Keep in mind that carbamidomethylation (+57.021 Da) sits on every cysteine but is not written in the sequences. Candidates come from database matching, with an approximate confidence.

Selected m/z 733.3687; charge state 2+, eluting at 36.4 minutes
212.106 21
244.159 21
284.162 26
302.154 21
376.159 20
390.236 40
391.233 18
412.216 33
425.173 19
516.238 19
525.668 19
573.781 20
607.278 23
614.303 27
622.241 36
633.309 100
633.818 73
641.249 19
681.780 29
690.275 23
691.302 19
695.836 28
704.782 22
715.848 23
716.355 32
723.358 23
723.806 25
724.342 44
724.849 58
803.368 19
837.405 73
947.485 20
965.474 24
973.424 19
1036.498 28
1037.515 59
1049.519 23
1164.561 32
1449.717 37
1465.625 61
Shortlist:
* SLTQAQNDAFGVSK	0.99
Mods: none
Theoretical neutral mass: 1464.7209 Da
Precursor mass error: +1.3 ppm
Explained intensity: 36%
Bonds covered: 7 of 13
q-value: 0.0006
Protein's organism: Flavobacterium johnsoniae
Precursor neutral mass: 1464.723 Da
Peptide ends: one end was not made by the enzyme
Order not shown by the fragments: S1-L2, D8-F10, G11-K14
Matched peaks: 284.162 (b3-H2O), 390.236 (y4), 412.216 (b4-H2O), 573.781 (y11-H2O(2+)), 633.309 (y12(2+)), 723.358 (y7), 724.849 (precursor-NH3(2+)), 837.405 (y8), 965.474 (y9), 1036.498 (y10), 1164.561 (y11)

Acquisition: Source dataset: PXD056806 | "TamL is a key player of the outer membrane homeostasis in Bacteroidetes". The sample originates from Flavobacterium johnsoniae. Recorded for this sample: medium: CYE medium. Digestion protease: trypsin. Spectrometer: timsTOF Pro.